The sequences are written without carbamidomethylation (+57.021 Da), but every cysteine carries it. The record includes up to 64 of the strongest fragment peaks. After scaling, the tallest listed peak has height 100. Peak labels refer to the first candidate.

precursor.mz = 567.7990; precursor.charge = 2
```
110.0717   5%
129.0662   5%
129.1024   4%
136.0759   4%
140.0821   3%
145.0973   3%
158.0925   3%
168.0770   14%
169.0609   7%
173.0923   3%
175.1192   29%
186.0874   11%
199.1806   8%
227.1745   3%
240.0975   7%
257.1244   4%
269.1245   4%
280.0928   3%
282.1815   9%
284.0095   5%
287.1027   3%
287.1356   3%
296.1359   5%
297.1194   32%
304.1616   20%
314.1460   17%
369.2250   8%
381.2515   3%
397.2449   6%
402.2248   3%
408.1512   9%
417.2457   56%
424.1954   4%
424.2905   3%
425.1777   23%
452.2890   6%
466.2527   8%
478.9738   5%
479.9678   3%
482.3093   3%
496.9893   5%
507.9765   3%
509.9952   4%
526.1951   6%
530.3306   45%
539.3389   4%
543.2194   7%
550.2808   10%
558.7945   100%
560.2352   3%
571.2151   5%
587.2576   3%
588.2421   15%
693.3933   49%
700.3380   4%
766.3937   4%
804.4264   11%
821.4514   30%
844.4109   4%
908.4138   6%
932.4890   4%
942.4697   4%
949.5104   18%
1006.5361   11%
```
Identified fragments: 175.1192 is y1; 304.1616 is y2; 417.2457 is y3; 530.3306 is y4; 693.3933 is y5; 821.4514 is y6; 949.5104 is y7; 1006.5361 is y8; 186.0874 is b2; 314.1460 is b3; 287.1356 is y2-NH3; 804.4264 is y6-NH3; 402.2248 is y6-H2O++; 932.4890 is y7-NH3; 466.2527 is y7-H2O++; 168.0770 is b2-H2O; 169.0609 is b2-NH3; 296.1359 is b3-H2O; 297.1194 is b3-NH3; 424.1954 is b4-H2O; 425.1777 is b4-NH3; 587.2576 is b5-H2O; 588.2421 is b5-NH3; 700.3380 is b6-H2O; 942.4697 is b8-H2O; 158.0925 is a2; 558.7945 is p-H2O++; 199.1806 is internal IL-CO; 227.1745 is internal IL; 257.1244 is internal QQ; 136.0759 is immonium Y
Shortlist: {"QGQQYILER": "confident"}
Modified residues: none
Theoretical neutral mass: 1133.5829 Da
Backbone bonds with an ion: 8 of 8
Residues the ladder does not order: none

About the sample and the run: Derived from Homo sapiens. Fragmented using HCD.